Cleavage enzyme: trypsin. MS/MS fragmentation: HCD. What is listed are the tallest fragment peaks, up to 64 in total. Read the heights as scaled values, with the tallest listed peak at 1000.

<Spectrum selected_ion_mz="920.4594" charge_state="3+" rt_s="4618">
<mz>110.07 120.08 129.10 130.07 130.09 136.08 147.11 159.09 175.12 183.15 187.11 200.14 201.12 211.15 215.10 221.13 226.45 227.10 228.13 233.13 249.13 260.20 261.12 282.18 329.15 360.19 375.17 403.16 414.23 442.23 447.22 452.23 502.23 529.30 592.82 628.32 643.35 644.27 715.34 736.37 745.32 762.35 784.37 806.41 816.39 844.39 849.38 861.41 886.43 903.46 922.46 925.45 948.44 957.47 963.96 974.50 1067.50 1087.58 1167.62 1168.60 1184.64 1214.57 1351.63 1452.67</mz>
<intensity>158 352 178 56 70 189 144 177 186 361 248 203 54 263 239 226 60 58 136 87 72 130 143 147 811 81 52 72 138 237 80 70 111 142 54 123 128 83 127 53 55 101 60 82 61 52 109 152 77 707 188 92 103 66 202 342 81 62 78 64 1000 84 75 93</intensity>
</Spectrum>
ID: DVNIWSPYVSSNNVPIAPYNGPDLK
Certainty: near certain, 99%
Formula: C126H187N31O39
Precursor error: -1.4 ppm
Matched intensity: 71%
Backbone bonds with an ion: 14 of 24
Precursor neutral mass: 2758.356 Da
Peaks accounted for: 129.10 -> y1-H2O | 130.09 -> y1-NH3 | 136.08 -> imm Y | 147.11 -> y1 | 159.09 -> imm W | 183.15 -> internal PI-CO | 187.11 -> a2 | 200.14 -> internal NI-CO | 211.15 -> internal PI | 215.10 -> b2 | 228.13 -> internal NI | 233.13 -> internal PY-CO | 260.20 -> y2 | 261.12 -> internal PY | 282.18 -> internal PIA | 329.15 -> b3 | 360.19 -> internal PYV | 375.17 -> internal PYN | 403.16 -> internal SSNN | 414.23 -> a4 | 442.23 -> b4 | 447.22 -> internal SPYV | 452.23 -> y8++ | 529.30 -> y5 | 592.82 -> y11++ | 628.32 -> b5 | 643.35 -> y6 | 644.27 -> internal PYNGPD | 715.34 -> b6 | 806.41 -> y7 | 886.43 -> y8-NH3 | 903.46 -> y8 | 957.47 -> y9-NH3 | 974.50 -> y9 | 1087.58 -> y10 | 1167.62 -> y11-NH3 | 1184.64 -> y11